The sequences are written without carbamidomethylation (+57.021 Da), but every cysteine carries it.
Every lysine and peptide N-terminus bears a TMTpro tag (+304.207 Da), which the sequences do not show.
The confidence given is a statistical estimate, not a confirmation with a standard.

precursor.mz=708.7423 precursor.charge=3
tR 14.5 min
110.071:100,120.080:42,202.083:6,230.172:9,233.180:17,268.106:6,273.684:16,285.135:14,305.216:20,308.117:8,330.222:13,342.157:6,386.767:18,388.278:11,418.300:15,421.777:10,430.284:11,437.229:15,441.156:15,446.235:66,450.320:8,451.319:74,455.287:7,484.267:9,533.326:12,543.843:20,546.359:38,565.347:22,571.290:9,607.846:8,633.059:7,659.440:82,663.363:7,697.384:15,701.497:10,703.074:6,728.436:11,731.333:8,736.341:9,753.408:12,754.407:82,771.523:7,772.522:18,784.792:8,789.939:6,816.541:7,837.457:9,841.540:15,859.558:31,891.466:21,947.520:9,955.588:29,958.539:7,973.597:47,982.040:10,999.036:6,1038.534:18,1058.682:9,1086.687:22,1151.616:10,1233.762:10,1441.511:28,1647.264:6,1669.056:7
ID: LQLLSNLFHGMDK (0.99)
Mods: only the fixed ones; Elemental formula: C84[13C]14H160N20[15N]4O25S; Monoisotopic mass: 2123.2058 Da; Precursor error: -0.4 ppm; Bonds covered: 11 of 12; Source protein: Eukaryotic translation initiation factor 3 subunit M (EIF3M, Q7L2H7); Position in protein: 103-115
Fragment annotation: imm H at 110.071, imm F at 120.080, int(SN) at 202.083, int(FH) at 285.135, tag ion at 305.216, int(FHG) at 342.157, b1 at 418.300, y5-H2O^2+ at 437.229, int(HGMD) at 441.156, y5^2+ at 446.235, y1 at 451.319, b2 at 546.359, b3 at 659.440, y3 at 697.384, prec-NH3^3+ at 703.074, y4 at 754.407, b4 at 772.522, y11^2+ at 789.939, b12^2+ at 837.457, b5-H2O at 841.540, b5 at 859.558, y5 at 891.466, b6-H2O at 955.588, b6 at 973.597, y6 at 1038.534, a7 at 1058.682, b7 at 1086.687, y7 at 1151.616, b8 at 1233.762

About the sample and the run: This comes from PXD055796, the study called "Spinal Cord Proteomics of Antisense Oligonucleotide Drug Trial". The origin of the sample is Homo sapiens. Conditions of this sample: run type: fraction series; material: spinal cord tissue; extract: high-pH reversed-phase peptide fraction; fraction: 58. Enzyme used for proteolysis: trypsin. The spectra come from Orbitrap Astral, and fragmentation was by HCD.